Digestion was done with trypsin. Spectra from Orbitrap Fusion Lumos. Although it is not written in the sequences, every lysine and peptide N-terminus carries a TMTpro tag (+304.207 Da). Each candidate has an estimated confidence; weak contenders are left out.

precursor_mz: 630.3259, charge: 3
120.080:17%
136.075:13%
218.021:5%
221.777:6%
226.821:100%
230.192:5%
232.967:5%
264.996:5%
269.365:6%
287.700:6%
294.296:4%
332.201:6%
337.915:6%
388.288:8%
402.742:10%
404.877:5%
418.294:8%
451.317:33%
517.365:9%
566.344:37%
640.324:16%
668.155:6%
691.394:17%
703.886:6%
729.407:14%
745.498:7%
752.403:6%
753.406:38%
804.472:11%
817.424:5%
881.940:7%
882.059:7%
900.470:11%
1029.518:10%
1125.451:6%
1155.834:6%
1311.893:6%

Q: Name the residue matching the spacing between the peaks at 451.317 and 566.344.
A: A residue mass of 115.027, that of aspartate (D), matches the observed gap of 115.027.

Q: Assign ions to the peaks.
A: immonium F = 120.08, immonium Y = 136.08, y1 = 451.32, y2 = 566.34, b3 = 640.32, y3 = 729.41, b4 = 753.41, b5 = 900.47, b6 = 1029.52

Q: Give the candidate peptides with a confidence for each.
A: YGN(deam)LFEMYDK, 95%

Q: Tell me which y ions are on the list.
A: y1, y2 and y3.

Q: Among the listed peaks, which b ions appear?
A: b3, b4, b5 and b6.

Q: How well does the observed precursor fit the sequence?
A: Referenced to the computed m/z of 630.3264, the error is -0.8 ppm.

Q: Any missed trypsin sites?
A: None.